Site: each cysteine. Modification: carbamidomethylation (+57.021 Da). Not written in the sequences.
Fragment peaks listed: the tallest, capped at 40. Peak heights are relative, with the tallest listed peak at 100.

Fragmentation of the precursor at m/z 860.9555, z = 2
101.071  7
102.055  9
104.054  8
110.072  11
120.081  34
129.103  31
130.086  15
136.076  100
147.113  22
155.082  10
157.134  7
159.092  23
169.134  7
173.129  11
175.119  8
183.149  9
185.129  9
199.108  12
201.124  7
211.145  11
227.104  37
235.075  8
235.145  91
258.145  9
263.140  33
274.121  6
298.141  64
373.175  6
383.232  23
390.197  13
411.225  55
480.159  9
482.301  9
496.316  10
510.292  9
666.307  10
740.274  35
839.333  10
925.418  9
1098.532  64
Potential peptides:
1. IPEALVPYCGFDVIK	90%
Modified residues: only the fixed ones
Theoretical neutral mass: 1719.8906 Da
Error: +3.4 ppm
Matched intensity: 56%
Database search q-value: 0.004
Protein match: Serine--tRNA ligase (serS, A0AA87TG11)
Position in protein: 408-422
Observed mass: 1719.896 Da
Residues the ladder does not order: I1-P2, E3-A4, L5-V6, P7-I14
Fragment assignments:
- 102.055: Imm-E
- 120.081: Imm-F
- 129.103: y1-H2O
- 130.086: y1-NH3
- 136.076: Imm-Y
- 147.113: y1
- 183.149: a2
- 211.145: b2
- 298.141: internal-PEA
- 383.232: a4
- 411.225: b4
- 510.292: internal-PEALV
- 740.274: internal-PYCGFD
- 1098.532: y9

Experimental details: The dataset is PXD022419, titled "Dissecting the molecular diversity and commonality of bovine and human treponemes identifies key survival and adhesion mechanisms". Proteolysis was carried out with trypsin. Data were collected on Q Exactive.